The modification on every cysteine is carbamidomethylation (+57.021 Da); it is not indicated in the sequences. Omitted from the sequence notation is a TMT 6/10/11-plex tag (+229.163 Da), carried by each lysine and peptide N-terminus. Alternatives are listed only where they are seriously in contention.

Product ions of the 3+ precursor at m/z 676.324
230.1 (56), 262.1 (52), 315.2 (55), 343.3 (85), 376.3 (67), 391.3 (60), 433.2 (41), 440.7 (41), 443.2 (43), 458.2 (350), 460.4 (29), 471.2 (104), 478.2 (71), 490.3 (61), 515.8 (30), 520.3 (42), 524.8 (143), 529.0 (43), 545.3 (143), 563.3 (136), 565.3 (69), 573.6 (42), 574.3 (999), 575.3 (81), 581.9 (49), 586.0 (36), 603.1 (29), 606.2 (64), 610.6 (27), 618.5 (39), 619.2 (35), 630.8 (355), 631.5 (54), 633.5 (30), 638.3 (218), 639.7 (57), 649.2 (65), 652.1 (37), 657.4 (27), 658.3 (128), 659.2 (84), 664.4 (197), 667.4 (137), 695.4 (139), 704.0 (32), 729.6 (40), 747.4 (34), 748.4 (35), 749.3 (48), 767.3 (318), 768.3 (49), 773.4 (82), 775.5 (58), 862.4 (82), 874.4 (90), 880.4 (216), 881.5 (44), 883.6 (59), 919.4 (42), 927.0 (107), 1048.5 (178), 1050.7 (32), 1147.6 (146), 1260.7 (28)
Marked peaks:
- 262.1: y2 +SR
- 391.3: y3 +E
- 478.2: y4 +S
- 638.3: y5 +C
- 767.3: y6 +E
- 880.4: y7 +L
- 440.7: y7 2+
- 490.3: y8 2+ +V
- 747.4: b5
- 919.4: b7 +DG
- 1048.5: b8 +E
- 524.8: b8 2+
- 1147.6: b9 +V
- 574.3: b9 2+
- 1260.7: b10 +L
- 630.8: b10 2+
- 695.4: b11 2+ +E
- 775.5: b12 2+ +C
- 883.6: b14 2+ +SE
- 927.0: b15 2+ +S
- 749.3: y6-H2O
- 667.4: y12-H2O 2+
- 658.3: b4-H2O
- 515.8: b8-H2O 2+
- 565.3: b9-H2O 2+
- 874.4: b14-H2O 2+
- 862.4: b6 or y7-H2O
- 768.3: y6 isotope
- 881.5: y7 isotope
Peptide matches: {"TLMTADGEVLECSESR": "99%"}
Elemental formula: C79[13C]4H140N21[15N]O32S2; Calculated mass: 2025.9550 Da; Matched intensity: 63%; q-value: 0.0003; Protein: L-gulonolactone oxidase (Gulo, P10867); Protein positions: 144-159; Protein's organism: Rattus norvegicus; Peptide ends: one end was not made by the enzyme

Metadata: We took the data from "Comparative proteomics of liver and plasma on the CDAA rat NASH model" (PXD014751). Organism(s): Rattus norvegicus. Conditions of this sample: strain: Han Wistar (RjHan:WI); time: 12 weeks on diet; diet: CDAA and CSAA animals mixed in one TMT plex. Proteins were proteolysed with trypsin. Fragment spectra were generated by CID and measured on Orbitrap Fusion Lumos. MS2 resolution: low (0.5 m/z tolerance).